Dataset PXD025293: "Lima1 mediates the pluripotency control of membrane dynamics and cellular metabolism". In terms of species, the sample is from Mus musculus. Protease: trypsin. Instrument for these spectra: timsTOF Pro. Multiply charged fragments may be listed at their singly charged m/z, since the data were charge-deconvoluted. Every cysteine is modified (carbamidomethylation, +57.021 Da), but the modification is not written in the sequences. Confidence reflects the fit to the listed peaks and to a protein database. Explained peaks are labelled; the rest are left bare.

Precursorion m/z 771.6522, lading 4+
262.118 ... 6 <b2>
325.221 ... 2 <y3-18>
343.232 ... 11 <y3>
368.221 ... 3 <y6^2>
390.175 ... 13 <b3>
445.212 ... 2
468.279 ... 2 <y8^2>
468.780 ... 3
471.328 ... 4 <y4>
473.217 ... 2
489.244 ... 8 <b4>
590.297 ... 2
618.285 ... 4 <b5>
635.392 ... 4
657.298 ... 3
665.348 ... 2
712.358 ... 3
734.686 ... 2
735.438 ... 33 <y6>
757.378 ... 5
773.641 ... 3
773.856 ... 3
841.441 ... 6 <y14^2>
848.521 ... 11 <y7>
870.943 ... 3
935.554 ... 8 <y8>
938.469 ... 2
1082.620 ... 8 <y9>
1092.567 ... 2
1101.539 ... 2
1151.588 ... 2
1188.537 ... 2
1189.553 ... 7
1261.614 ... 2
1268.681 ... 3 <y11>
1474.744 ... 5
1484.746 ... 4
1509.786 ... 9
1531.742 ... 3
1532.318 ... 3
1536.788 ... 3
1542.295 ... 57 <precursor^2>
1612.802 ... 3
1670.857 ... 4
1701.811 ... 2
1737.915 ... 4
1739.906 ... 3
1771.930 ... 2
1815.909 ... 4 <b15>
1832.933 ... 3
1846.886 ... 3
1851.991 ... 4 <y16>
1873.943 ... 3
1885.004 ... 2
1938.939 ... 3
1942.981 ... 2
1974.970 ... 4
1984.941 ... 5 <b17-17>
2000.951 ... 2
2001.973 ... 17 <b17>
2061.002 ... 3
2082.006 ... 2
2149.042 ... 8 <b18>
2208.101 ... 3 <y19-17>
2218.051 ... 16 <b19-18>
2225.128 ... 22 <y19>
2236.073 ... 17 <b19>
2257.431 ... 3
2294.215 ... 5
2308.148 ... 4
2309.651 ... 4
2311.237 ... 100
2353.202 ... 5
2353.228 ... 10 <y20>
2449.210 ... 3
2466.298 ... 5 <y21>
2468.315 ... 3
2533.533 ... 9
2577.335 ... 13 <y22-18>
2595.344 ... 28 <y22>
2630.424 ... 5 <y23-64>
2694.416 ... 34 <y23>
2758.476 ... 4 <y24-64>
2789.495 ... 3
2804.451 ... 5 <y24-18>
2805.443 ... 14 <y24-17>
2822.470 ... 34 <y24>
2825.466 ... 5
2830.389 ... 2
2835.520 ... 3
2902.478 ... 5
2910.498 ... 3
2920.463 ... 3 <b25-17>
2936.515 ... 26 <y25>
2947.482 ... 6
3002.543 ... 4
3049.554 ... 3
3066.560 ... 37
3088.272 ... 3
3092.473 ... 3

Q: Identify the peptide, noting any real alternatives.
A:
- FNQVEIKPEM(+15.99)IGHYLGEFSITYKPVK, probability 95%